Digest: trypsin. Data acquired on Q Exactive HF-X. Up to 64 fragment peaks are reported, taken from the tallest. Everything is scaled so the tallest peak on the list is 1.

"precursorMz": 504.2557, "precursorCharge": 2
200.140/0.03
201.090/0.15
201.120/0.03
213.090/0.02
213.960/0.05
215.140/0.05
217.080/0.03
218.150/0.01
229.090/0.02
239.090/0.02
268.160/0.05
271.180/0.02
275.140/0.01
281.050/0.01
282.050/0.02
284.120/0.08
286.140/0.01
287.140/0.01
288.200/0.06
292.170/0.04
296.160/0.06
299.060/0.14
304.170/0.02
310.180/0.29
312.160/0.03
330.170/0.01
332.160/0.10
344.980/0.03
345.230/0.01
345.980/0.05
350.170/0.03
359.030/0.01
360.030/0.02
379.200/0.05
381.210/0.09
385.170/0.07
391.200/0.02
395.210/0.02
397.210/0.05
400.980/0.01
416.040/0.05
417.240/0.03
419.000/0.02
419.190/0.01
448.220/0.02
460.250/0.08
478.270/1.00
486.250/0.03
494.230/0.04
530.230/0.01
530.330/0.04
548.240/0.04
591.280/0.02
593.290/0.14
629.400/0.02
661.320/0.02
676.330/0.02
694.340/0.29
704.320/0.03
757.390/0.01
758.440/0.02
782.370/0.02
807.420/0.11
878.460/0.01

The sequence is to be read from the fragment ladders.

Precursor (2+) at m/z 504.2557: neutral mass 1006.497 Da.

y ions read from the C-terminal end; the starting point is water plus a proton (19.018):
y2 310.180: +291.162 = a mass that would fit K + Y
y3 381.210: +71.030 = A
y4 478.270: +97.060 = P
y5 593.290: +115.020 = D
y6 694.340: +101.050 = T
y7 807.420: +113.080 = L/I
y8 878.460: +71.040 = A
Between the last y ion and the whole peptide (MH+): 129.04 = E

From these steps alone: EALTDPA<gap 291.162>. L is written for L/I.

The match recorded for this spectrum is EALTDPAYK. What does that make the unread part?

YK weighs 291.158, for the gap of 291.162.
Its calculated mass is 1006.497 Da, and the precursor gives 1006.497.

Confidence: very strong, 99%
Identified fragments:
201.09 → b2
215.14 → internal LT
217.08 → internal TD
296.16 → b3-H2O
310.18 → y2
332.16 → internal PAY
381.21 → y3
385.17 → internal TDPA
395.21 → y7-H2O++
397.21 → b4-H2O
478.27 → y4
593.29 → y5
676.33 → y6-H2O
694.34 → y6
807.42 → y7
878.46 → y8